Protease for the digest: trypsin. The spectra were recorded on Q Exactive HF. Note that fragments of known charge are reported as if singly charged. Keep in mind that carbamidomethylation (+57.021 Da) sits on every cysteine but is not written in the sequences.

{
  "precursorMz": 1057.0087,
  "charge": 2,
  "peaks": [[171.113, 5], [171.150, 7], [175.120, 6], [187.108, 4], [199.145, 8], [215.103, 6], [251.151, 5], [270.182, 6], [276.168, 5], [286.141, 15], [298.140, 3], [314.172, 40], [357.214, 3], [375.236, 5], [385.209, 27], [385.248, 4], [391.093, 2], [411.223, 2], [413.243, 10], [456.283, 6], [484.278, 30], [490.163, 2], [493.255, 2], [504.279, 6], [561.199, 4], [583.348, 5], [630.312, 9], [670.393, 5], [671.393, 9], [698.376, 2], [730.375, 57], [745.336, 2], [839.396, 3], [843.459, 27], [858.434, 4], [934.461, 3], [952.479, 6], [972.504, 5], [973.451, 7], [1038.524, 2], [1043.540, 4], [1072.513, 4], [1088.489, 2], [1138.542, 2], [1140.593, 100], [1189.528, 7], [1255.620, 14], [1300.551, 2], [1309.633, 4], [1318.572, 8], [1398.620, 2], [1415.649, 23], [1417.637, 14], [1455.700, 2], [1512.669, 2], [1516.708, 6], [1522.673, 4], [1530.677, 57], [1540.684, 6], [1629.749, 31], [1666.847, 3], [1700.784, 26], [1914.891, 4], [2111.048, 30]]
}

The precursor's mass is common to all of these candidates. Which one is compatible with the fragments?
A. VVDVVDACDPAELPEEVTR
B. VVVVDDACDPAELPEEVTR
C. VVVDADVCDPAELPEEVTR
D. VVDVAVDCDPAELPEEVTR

Option D. Matched b and y fragment ions: 17 for A, 14 for B, 18 for C and 21 for D.

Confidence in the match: 99%
Ions assigned: 175.120 y1 +R, 276.168 y2 +T, 375.236 y3 +V, 504.279 y4 +E, 730.375 y6 +PE, 843.459 y7 +L, 972.504 y8 +E, 1043.540 y9 +A, 1140.593 y10 +P, 1255.620 y11 +D, 1415.649 y12 +C, 1530.677 y13 +D, 1629.749 y14 +V, 1700.784 y15 +A, 1914.891 y17 +DV, 199.145 b2 +VV, 314.172 b3 +D, 413.243 b4 +V, 484.278 b5 +A, 583.348 b6 +V, 698.376 b7 +D, 1398.620 y12-NH3, 1512.669 y13-H2O, 171.150 a2, 385.248 a4, 456.283 a5, 171.113 int VA, 187.108 int VD-CO, 215.103 int VD, 270.182 int VAV, 286.141 int DVA, 298.140 int PAE, 385.209 int VDVA, 391.093 int DCD, 411.223 int PAEL, 490.163 int VDCD